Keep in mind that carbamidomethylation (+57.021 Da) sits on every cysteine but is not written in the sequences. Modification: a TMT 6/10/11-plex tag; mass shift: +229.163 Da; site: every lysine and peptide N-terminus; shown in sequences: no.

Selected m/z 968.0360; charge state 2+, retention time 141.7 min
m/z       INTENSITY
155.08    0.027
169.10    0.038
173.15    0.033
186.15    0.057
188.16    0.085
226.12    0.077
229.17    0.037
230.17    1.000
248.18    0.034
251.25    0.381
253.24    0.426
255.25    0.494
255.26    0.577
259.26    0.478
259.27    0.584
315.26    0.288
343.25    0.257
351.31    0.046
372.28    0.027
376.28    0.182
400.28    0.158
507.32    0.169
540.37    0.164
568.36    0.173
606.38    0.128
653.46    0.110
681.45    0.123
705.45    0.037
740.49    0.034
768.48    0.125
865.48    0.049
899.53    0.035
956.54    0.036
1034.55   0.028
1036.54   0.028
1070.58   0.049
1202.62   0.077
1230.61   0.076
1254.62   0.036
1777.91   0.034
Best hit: LGPALSMGNCVVMK
Confidence in the match: very strong, 99%
Modified residues: only the fixed ones
Chemical formula: C78[13C]8H149N19[15N]2O22S3
Calculated monoisotopic mass: 1934.0557 Da
Bonds covered: 12 of 13
Source protein: aldehyde dehydrogenase (NAD(+)) (MGAL_10B044664, A0A8B6CHV9)
Protein positions: 49-62
Neutral mass: 1934.057 Da
What each peak is:
int. GPA	226.12
whole tag	230.17
a1	315.26
b1	343.25
a2	372.28
y1	376.28
b2	400.28
y2	507.32
a4	540.37
b4	568.36
y3	606.38
a5	653.46
b5	681.45
y4	705.45
a6	740.49
b6	768.48
y5	865.48
b7	899.53
b8	956.54
y7	1036.54
b9	1070.58
a10	1202.62
b10	1230.61
y9	1254.62

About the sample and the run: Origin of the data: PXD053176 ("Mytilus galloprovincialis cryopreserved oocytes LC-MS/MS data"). Species of origin: Mytilus galloprovincialis. Experimental condition: material: oocytes; multiplexed conditions: seawater control, DMSO 1.5 M, ethylene glycol 1.5 M, each cryoprotectant with flash freezing or monitored slow freezing; fraction: 8. Cleaved with trypsin. Data acquired on LTQ Orbitrap Elite.